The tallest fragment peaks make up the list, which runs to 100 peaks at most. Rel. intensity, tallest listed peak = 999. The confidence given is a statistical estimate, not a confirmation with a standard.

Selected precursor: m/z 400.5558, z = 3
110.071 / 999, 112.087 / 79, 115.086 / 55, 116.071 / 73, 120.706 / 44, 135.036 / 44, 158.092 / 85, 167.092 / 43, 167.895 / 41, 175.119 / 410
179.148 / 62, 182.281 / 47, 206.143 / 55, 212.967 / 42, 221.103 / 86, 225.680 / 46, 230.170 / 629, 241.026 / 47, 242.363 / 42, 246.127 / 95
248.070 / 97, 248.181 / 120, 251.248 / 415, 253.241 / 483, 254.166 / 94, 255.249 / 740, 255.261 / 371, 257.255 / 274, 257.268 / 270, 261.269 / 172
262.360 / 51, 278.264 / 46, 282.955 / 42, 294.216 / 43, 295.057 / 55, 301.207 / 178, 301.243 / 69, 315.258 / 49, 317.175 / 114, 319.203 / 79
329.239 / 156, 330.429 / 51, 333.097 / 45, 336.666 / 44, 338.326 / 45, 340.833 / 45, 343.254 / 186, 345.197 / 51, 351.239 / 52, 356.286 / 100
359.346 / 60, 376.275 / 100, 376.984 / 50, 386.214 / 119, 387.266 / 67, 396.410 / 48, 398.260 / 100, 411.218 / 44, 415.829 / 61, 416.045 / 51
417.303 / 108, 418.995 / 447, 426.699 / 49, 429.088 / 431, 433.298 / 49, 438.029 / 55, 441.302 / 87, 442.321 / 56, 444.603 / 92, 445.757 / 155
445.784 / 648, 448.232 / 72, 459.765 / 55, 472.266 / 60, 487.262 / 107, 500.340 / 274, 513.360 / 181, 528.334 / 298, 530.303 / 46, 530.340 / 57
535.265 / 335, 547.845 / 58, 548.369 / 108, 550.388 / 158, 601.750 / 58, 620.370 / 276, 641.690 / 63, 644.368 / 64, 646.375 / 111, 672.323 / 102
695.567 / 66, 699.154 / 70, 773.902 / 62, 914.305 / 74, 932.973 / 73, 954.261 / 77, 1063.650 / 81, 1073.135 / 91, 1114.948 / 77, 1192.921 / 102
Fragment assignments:
110.071: immonium H
112.087: immonium R-NH3
158.092: y1-NH3
175.119: y1
230.170: tag ion
315.258: a1
336.666: y5^2
343.254: b1
448.232: y3
500.340: a3
528.334: b3
535.265: y4
672.323: y5
Sequence: [+229.1629]-LGQHSC[+57.0215]LR
Conf.: 90%
Lower-ranked matches: none
Mods: a TMT 6/10/11-plex tag on the N-terminus and carbamidomethylation on C6; Precursor error: +1.0 ppm; Matched intensity: 26%; Cleavages seen: 5 of 7; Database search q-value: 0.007; Observed mass: 1198.646 Da; Residues whose order the peaks leave open: G2-Q3, C6-L7

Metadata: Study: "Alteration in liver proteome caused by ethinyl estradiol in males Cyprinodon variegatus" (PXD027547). The sample was prepared from Cyprinodon variegatus. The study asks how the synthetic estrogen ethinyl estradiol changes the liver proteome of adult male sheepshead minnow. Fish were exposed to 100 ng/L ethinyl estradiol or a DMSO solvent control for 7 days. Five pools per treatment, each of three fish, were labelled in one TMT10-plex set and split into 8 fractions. Experimental condition: run type: fraction series; material: liver; sex: male; TMT mix: 5 ethinyl estradiol 100 ng/L pools and 5 solvent control (DMSO) pools; time: 7 days exposure. Protease used: trypsin. Acquisition instrument: LTQ Orbitrap Elite.